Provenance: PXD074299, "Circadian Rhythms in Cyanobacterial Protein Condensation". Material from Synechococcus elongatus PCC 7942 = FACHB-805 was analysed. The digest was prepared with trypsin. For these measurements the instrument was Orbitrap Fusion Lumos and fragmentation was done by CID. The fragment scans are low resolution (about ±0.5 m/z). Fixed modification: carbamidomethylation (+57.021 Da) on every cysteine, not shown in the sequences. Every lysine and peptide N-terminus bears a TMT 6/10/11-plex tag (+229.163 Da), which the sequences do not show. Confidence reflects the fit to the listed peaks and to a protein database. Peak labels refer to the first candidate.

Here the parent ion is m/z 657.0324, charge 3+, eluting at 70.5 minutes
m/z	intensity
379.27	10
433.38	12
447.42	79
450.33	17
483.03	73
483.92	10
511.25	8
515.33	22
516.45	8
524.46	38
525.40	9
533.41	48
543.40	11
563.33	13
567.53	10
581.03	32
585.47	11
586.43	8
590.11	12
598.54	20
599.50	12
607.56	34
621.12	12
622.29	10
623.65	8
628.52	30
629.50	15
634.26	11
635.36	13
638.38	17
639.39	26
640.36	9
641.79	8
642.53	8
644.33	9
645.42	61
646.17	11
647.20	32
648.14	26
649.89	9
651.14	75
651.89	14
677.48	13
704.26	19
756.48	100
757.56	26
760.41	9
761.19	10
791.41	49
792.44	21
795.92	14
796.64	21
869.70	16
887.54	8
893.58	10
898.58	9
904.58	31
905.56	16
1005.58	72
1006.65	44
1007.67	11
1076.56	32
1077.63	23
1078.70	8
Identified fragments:
y3 +FGR 379.27
y4 +A 450.33
y5 +L 563.33
y6 +N 677.48
y7 +N 791.41
y8 +I 904.58
y9 +T 1005.58
y10 +A 1076.56
y11^2 +H 607.56
b3 +EGV 515.33
b5 +IQ 756.48
b6 +H 893.58
b6^2 447.42
b7^2 +A 483.03
b8^2 +T 533.41
b9^2 +I 590.11
b10^2 +N 647.20
b11^2 +N 704.26
b12^2 +L 760.41
b13^2 +A 795.92
b14^2 +F 869.70
y8-17 887.54
b8-18^2 524.46
b9-18^2 581.03
precursor-18^3 651.14
b3+i 516.45
b5+i 757.56
y7+i 792.44
y8+i 905.56
y9+i 1006.65
y10+i 1077.63
Leading candidate: EGVIQHATINNLAFGR, 99%
Mods: only the fixed ones
Calculated monoisotopic mass: 1968.0744 Da
Error: +0.5 ppm
Share of listed intensity explained: 68%